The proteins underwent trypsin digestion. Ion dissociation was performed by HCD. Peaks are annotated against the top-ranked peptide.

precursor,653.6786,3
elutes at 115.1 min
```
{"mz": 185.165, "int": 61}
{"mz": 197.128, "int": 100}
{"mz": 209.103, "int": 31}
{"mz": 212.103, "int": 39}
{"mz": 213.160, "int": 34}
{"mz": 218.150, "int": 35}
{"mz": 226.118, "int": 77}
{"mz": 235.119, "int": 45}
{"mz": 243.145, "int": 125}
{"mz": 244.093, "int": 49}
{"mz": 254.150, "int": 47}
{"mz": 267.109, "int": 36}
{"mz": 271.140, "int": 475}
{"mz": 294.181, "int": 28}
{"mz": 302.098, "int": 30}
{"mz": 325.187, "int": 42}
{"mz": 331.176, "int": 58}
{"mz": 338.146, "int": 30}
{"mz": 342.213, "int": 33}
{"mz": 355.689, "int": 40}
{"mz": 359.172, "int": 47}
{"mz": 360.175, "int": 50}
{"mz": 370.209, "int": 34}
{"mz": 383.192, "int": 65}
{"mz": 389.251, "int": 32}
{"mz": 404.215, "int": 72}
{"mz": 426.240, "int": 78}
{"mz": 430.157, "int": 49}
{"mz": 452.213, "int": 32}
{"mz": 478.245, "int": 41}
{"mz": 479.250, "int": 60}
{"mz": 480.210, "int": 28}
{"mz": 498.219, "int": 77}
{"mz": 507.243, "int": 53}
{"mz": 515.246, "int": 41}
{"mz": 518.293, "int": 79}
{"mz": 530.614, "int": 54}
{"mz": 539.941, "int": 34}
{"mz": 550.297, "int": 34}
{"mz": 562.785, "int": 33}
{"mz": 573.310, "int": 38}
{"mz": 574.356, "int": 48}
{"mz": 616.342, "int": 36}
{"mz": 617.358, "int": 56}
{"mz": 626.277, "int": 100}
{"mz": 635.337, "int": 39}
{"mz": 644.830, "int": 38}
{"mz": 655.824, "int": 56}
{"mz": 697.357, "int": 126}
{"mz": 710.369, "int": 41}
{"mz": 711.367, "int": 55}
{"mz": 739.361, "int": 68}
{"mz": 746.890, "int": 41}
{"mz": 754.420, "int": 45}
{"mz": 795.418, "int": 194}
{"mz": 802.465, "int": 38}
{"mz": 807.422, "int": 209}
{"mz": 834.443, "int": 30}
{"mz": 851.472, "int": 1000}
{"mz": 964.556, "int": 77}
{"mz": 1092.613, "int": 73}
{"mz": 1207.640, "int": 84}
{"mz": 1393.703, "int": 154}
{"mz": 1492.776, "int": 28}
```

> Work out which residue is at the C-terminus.
Arginine, symbol R.

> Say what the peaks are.
int(VP) = 197.128, int(PH) = 235.119, a3 = 243.145, int(DQ) = 244.093, int(PVG) = 254.150, b3 = 271.140, int(GED) = 302.098, a4 = 342.213, b4 = 370.209, int(PVGE) = 383.192, y3 = 389.251, y7^2 = 426.240, int(GEDQ) = 430.157, int(PVGED) = 498.219, y4 = 518.293, y5 = 617.358, int(PVGEDQ) = 626.277, y12^2 = 697.357, y13^2 = 746.890, y6 = 754.420, y14^2 = 795.418, y7-NH3 = 834.443, y7 = 851.472, y8 = 964.556, y9 = 1092.613, y10 = 1207.640, y12 = 1393.703, y13 = 1492.776

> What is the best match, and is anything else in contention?
1) GNVVPVGEDQIPHVEITR (prob. 99%)

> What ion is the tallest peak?
The peak at m/z 851.472 is y7: the last 7 residues (PHVEITR), charge 1+.

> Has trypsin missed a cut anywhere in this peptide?
It has none.

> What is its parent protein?
Tryptophan--tRNA ligase (trpS, Q8KGF5), residues 150 to 167.

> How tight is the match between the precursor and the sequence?
Against the calculated m/z of 653.6813, the error is -4.2 ppm.